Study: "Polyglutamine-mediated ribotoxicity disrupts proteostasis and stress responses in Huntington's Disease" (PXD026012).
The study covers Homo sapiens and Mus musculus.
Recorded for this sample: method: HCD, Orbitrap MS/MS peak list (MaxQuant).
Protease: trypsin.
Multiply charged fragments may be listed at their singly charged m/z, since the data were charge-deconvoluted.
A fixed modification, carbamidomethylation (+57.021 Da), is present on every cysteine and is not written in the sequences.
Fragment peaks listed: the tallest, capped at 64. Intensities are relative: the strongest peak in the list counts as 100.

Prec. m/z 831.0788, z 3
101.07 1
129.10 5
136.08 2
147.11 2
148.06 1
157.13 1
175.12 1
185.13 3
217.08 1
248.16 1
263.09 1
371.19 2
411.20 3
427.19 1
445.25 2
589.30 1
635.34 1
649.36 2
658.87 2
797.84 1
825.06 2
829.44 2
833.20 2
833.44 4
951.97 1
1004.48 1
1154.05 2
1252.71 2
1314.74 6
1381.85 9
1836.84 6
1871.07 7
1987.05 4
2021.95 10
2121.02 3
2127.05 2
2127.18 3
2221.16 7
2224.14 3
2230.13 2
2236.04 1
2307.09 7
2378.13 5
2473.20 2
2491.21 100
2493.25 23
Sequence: unknown
Measured neutral mass: 2490.215 Da